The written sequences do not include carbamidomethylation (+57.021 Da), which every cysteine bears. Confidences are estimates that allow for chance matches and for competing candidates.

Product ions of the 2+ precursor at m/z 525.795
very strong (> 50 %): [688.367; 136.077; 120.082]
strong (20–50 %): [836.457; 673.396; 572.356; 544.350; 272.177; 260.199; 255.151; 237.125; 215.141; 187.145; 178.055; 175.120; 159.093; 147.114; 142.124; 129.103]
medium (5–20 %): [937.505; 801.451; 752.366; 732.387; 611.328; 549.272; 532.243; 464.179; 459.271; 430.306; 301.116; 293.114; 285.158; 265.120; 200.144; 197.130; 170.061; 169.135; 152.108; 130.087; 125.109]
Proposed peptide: LTYENGLLK
Match probability: 0.99
Chemical formula: C48H79N11O15 | Monoisotopic mass: 1049.5757 Da | From protein: Cation-independent mannose-6-phosphate receptor (IGF2R, P11717) | Residues: 1302-1310 | Neutral mass: 1049.575 Da
Marked peaks:
129.103 y1-H2O
130.087 y1-NH3
136.077 immonium Y
147.114 y1
187.145 a2
197.130 b2-H2O
215.141 b2
260.199 y2
285.158 int NGL
301.116 int ENG
430.306 y4
464.179 int YENG
544.350 y5
673.396 y6
836.457 y7
937.505 y8

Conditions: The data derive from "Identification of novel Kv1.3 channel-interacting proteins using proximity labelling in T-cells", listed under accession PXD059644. The origin of the sample is Homo sapiens. The sample: strain: Jurkat clone E6-1; material: cells; medium: RPMI-1640 with 10% FBS. The proteins had been digested by trypsin. MS/MS acquired on Q Exactive. The software merged each recognised isotope cluster into one peak at charge 1.